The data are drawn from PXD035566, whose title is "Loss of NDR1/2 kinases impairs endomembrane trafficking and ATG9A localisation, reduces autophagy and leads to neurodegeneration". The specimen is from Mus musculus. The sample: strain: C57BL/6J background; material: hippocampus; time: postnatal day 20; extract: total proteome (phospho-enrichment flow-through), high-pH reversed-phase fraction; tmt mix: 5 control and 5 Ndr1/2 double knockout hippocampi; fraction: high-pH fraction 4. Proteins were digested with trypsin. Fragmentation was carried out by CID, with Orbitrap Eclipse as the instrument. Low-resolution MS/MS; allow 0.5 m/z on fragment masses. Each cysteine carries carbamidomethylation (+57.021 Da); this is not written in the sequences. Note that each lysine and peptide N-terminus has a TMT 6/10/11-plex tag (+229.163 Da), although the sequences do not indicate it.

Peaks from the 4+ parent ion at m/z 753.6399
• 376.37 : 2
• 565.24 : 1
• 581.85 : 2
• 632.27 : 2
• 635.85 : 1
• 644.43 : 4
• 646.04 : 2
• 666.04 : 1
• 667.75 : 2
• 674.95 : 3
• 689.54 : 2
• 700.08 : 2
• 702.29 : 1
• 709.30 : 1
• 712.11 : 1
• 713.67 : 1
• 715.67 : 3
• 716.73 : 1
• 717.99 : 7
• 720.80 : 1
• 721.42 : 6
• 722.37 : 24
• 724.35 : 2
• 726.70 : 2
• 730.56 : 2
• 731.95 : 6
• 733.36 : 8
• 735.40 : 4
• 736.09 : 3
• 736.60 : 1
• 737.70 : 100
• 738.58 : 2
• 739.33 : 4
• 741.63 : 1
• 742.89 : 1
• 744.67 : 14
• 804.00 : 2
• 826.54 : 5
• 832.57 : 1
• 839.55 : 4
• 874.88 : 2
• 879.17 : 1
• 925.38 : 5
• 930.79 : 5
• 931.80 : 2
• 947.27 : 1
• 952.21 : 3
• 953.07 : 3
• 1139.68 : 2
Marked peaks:
- 674.95: y9++
- 739.33: y10++ +E
- 839.55: y12++ +AE
- 874.88: y13++ +A
- 925.38: y14++ +T
- 644.43: y3-NH3
Leading candidate: M[Oxidation]KPAMETAAEENTEQSQERK
Assignment confidence: 55%
Lower-ranked matches: MKPAM[Oxidation]ETAAEENTEQSQERK (confidence 35%)
Source protein: Neuronal membrane glycoprotein M6-b (Gpm6b, P35803) | Species: Mus musculus | Observed mass: 3010.530 Da